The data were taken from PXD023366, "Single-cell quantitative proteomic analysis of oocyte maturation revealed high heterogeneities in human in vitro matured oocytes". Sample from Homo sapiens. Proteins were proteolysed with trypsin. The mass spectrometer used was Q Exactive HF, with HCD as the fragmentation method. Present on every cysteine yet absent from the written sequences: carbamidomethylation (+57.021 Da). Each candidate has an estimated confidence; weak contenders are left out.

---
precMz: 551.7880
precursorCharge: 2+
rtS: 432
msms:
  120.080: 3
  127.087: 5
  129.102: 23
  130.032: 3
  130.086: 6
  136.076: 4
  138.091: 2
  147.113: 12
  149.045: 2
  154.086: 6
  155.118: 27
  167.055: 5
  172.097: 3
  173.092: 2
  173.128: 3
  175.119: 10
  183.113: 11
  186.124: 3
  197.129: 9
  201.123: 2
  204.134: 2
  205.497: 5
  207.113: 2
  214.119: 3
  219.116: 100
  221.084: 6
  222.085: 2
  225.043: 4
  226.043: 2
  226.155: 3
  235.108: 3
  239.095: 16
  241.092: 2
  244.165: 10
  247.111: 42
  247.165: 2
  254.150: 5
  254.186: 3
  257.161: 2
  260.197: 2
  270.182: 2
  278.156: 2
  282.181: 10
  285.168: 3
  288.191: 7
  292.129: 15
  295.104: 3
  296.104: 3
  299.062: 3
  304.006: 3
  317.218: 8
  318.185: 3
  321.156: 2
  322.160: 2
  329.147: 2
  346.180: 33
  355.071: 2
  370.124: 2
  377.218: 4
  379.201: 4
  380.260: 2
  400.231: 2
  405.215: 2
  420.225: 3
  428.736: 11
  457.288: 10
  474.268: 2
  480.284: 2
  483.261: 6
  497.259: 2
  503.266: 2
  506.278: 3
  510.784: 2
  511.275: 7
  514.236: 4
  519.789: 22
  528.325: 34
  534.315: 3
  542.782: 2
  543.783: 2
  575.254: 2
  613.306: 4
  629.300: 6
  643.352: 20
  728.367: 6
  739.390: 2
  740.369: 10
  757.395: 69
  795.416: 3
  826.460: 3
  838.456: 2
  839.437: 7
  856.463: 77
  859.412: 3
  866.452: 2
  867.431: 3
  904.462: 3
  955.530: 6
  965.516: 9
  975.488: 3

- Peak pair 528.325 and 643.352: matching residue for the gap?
  That is a gap of 115.027, so it matches aspartate (D) (residue mass 115.027).

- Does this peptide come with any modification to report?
  Yes. Modification list: oxidation on M1.

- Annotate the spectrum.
  y1 +K	147.11
y2 +P	244.17
y4 +GR	457.29
y5 +A	528.33
y6 +D	643.35
y7 +N	757.40
y7^2+	379.20
y8 +V	856.46
y8^2+	428.74
y9 +V	955.53
b2 +M[Oxidation]V	247.11
b3 +V	346.18
b5 +ND	575.25
b8 +AGR	859.41
y1-H2O	129.10
y1-NH3	130.09
y2-H2O	226.16
y7-H2O	739.39
y7-NH3	740.37
y8-H2O	838.46
y8-NH3	839.44
y8-NH3^2+	420.23
b2-CH4SO	183.11
b3-CH4SO	282.18
b8-CH4SO	795.42
a2	219.12
a3	318.19
prec-CH4SO^2+	519.79
prec-H2O^2+	542.78
int. VN-CO	186.12
int. VN	214.12
int. AGR	285.17
int. VND	329.15

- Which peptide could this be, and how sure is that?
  {"M[Oxidation]VVNDAGRPK": "near certain"}